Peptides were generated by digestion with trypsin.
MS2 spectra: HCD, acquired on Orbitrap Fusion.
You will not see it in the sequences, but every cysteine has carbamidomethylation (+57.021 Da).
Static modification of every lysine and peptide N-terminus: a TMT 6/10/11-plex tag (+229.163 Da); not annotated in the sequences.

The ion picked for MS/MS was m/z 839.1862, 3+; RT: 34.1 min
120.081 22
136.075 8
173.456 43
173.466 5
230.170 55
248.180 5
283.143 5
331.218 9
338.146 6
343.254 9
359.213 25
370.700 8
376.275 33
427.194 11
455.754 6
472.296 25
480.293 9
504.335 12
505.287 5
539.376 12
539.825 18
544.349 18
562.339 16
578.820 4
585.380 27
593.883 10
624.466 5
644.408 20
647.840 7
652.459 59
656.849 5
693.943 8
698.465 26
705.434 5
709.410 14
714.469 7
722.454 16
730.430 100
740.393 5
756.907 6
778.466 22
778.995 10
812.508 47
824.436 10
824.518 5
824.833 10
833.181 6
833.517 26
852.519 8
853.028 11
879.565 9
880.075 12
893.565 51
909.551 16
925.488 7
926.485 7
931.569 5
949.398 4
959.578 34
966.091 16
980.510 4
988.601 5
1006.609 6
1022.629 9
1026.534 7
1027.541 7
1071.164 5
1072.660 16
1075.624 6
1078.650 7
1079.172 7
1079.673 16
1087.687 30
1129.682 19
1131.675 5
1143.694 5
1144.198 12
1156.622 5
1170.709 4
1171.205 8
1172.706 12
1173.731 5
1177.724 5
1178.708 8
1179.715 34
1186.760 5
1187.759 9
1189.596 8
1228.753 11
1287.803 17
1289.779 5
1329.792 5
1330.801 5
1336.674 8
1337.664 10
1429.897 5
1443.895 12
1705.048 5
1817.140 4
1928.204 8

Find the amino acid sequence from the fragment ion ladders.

Since the precursor at m/z 839.1862 has charge 3+, its neutral mass is 2514.537 Da.

Here is the y series, read from the C-terminus and starting from water plus a proton (19.018):
y1 376.275: +357.257 = K(+229.16)
y2 504.335: +128.060 = Q
y4 730.430: +226.095 = a gap (could be E + P, in either order)
y5 1087.687: +357.257 = K(+229.16)
y6 1186.760: +99.073 = V
y7 1287.803: +101.043 = T
y ion 1443.895: +156.092 = a gap (could be R, or G + V, in either order)
Going from the last y ion to the whole peptide (MH+): 1071.65 = an unassigned stretch

b ladder (N-terminus first), start = proton (1.007):
b1 359.213: +358.206 = E with the terminal +229.16
b2 472.296: +113.083 = L/I
b3 585.380: +113.084 = L/I
b4 698.465: +113.085 = L/I
b5 812.508: +114.043 = N
b6 959.578: +147.070 = F
b7 1072.660: +113.082 = L/I
b8 1129.682: +57.022 = G
b9 1228.753: +99.071 = V
b10 1329.792: +101.039 = T

These steps get as far as ELLLNFLGVTVK<226.095>QK, leaving the gaps open. L = Leu or Ile.

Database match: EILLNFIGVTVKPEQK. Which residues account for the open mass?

- PE: calculated 226.095, observed 226.095
Calculated mass 2514.539 Da; observed 2514.537 Da.

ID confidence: 99%
Assignments: 120.081: imm F, 230.170: tag ion, 331.218: a1, 359.213: b1, 376.275: y1, 472.296: b2, 504.335: y2, 544.349: y5²⁺, 585.380: b3, 593.883: y6²⁺, 644.408: y7²⁺, 693.943: y8²⁺, 698.465: b4, 722.454: y9²⁺, 730.430: y4, 778.995: y10²⁺, 812.508: b5, 833.181: precursor-H2O³⁺, 833.517: precursor-NH3³⁺, 852.519: y11²⁺, 853.028: y11²⁺+i, 893.565: b12²⁺, 909.551: y12²⁺, 959.578: b6, 966.091: y13²⁺, 1006.609: b14²⁺, 1022.629: y14²⁺, 1072.660: b7, 1079.172: y15²⁺, 1079.673: y15²⁺+i, 1087.687: y5, 1129.682: b8, 1186.760: y6, 1228.753: b9, 1287.803: y7, 1329.792: b10, 1330.801: b10+i, 1443.895: y9